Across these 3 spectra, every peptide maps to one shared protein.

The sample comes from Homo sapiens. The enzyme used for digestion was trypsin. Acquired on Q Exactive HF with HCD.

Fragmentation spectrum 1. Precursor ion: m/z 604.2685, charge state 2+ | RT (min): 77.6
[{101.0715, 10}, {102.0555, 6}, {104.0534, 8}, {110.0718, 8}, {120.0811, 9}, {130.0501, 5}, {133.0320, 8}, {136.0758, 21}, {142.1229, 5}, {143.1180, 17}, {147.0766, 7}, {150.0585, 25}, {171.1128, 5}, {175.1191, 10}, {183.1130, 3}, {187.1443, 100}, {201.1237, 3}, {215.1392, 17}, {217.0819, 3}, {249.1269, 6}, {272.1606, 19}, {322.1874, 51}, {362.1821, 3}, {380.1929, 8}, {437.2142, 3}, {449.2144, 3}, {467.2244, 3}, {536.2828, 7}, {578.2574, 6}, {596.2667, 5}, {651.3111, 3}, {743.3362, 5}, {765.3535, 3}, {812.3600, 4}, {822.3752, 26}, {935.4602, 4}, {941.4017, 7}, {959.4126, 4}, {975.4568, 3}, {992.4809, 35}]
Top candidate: ELHSEFSEVM - very strong
What each peak is:
y1	150.0585
a2	215.1392
imm(F)	120.0811
imm(H)	110.0718
b3	380.1929
imm(M)	104.0534
b8-18	941.4017
a1	102.0555
y2	249.1269
b5-18	578.2574
b6	743.3362
b5	596.2667
b8	959.4126
b7-18	812.3600
b4-18	449.2144
b4	467.2244
b3-18	362.1821

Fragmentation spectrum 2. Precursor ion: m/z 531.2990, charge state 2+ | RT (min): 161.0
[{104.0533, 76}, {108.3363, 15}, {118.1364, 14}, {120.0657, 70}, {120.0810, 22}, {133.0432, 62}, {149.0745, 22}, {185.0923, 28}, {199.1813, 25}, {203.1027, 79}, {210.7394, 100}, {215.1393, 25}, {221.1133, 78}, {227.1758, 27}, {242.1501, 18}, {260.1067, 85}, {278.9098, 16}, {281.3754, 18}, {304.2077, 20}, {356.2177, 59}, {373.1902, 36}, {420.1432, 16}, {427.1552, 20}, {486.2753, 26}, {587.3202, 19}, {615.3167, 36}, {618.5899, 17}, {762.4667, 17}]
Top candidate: MQLLEIITT - very strong
What each peak is:
b2	260.1067
y2-18	203.1027
y2	221.1133
imm(M)	104.0533
y1	120.0657
LLE internal	356.2177
b5	615.3167
b3	373.1902
LL internal	227.1758
b4	486.2753
IT internal	215.1393
LL-28 internal	199.1813
a5	587.3202
QL internal	242.1501

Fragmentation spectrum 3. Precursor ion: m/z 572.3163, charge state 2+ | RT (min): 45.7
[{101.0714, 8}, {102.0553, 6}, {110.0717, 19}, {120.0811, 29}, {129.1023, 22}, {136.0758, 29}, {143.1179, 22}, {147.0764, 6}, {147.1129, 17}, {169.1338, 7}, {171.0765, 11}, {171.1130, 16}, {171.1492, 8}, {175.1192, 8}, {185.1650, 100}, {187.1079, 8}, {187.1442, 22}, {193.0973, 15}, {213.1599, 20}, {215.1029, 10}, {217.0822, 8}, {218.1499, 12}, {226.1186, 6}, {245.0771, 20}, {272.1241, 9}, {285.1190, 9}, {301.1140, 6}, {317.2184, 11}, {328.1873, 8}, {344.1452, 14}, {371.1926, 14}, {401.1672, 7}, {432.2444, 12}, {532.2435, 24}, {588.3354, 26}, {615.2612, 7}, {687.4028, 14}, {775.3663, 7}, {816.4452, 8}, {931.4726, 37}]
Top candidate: LVDEVGVDVAK - very strong
What each peak is:
a2	185.1650
y9	931.4726
y6	588.3354
y1-18	129.1023
VA-28 internal	143.1179
b2	213.1599
DE internal	245.0771
y1	147.1129
VA internal	171.1130
y7	687.4028
VGVD internal	371.1926
VDE internal	344.1452
y2	218.1499
y4	432.2444
y3	317.2184
VD internal	215.1029
GVD internal	272.1241
y8	816.4452
VD-28 internal	187.1079
b3	328.1873
DE-28 internal	217.0822
DEVG internal	401.1672
imm(E)	102.0553

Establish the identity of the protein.
Trifunctional enzyme subunit alpha, mitochondrial (HADHA, P40939).

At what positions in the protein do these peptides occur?
ELHSEFSEVM (67-76), MQLLEIITT (506-514), LVDEVGVDVAK (587-597).

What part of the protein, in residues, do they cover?
4% (30 of 763 residues).